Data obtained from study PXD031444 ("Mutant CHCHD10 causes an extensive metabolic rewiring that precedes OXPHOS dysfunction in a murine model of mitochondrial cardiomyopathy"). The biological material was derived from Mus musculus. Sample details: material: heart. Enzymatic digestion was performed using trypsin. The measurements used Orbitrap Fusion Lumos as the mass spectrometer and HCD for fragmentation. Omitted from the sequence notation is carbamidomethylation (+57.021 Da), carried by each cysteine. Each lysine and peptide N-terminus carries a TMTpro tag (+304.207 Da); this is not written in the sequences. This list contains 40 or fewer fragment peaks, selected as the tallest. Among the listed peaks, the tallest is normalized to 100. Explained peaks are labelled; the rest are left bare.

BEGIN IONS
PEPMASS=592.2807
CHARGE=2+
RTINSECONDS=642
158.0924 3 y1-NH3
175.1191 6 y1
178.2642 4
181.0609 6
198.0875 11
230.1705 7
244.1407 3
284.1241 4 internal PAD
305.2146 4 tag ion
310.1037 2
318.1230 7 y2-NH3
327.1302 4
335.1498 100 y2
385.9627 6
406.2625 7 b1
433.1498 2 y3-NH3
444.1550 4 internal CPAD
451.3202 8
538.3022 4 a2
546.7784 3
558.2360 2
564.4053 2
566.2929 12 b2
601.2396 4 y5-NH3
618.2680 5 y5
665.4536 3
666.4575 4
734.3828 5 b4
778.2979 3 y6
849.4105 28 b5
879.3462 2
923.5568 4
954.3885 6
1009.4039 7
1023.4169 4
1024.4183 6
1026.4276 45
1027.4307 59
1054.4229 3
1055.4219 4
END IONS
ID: TCPADCR [0.99]
Formula: C40[13C]7H79N13[15N]2O16S2
Explained intensity: 49%
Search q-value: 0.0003
Stretches of unproven order: P3-A4